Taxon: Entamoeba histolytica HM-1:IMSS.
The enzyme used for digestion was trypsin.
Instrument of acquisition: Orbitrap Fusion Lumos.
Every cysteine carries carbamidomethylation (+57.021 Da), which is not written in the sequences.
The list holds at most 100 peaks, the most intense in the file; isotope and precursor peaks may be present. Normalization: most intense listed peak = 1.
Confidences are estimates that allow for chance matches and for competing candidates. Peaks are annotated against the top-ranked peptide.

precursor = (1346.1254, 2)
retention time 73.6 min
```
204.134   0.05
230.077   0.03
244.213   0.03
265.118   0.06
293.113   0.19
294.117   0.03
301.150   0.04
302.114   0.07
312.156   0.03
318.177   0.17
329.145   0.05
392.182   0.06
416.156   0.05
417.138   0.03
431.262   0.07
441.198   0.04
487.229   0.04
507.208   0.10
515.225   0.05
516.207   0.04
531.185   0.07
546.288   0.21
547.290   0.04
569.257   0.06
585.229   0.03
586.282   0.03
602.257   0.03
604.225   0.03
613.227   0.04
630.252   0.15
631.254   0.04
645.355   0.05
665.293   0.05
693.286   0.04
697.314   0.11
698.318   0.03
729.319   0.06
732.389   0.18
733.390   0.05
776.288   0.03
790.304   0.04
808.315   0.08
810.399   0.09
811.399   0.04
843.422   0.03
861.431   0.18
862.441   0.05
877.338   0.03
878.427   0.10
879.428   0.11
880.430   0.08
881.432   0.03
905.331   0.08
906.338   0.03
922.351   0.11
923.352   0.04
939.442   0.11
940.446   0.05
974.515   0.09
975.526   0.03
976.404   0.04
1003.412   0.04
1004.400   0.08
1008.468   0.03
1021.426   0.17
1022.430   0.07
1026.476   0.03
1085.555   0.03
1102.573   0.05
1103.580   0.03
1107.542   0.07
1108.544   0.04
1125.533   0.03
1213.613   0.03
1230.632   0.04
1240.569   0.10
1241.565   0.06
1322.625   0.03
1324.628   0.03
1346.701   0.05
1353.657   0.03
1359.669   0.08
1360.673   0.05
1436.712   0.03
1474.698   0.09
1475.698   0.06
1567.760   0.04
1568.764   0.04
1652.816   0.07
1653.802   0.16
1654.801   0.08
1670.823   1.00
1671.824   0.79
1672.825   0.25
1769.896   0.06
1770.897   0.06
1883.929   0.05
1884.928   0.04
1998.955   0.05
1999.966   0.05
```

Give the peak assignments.
y2 204.13
y3 318.18
y4 431.26
y5 546.29
y6 645.36
y7 732.39
y8 861.43
y9 974.52
y10 1102.57
y11 1230.63
y12 1359.67
y13 1474.70
y15 1670.82
y16 1769.90
y17 1883.93
y18 1998.96
b2 293.11
b3 392.18
b4 507.21
b5 693.29
b6 808.32
b7 922.35
b8 1021.43
y3-NH3 301.15
y8-H2O 843.42
y10-NH3 1085.56
y11-NH3 1213.61
y15-H2O 1652.82
y15-NH3 1653.80
b6-H2O 790.30
b7-NH3 905.33
b8-H2O 1003.41
b8-NH3 1004.40
a2 265.12
a5 665.29
DN internal 230.08
DW internal 302.11
PVD internal 312.16
DNV internal 329.15
WDN internal 416.16
DWD internal 417.14
PVDE internal 441.20
WDNV internal 515.23
VDWD internal 516.21
DWDN internal 531.19
PVDEQ internal 569.26
PVDEQQ internal 697.31
b2 M+1 294.12
y5 M+1 547.29
PVDEQQ internal M+1 698.32
y7 M+1 733.39
y8 M+1 862.44
b7-NH3 M+1 906.34
b7 M+1 923.35
y9 M+1 975.53
b8 M+1 1022.43
y10 M+1 1103.58
y12 M+1 1360.67
y13 M+1 1475.70
y15-NH3 M+1 1654.80
y15 M+1 1671.82
y15 M+2 1672.83
y16 M+1 1770.90
y17 M+1 1884.93
y18 M+1 1999.97

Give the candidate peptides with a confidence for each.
{"YEVDWDNVPVDEQQIESVDINGK": 0.99}

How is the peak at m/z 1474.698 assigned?
The m/z 1474.698 peak is y13, meaning the last 13 residues (DEQQIESVDINGK), charge 1+.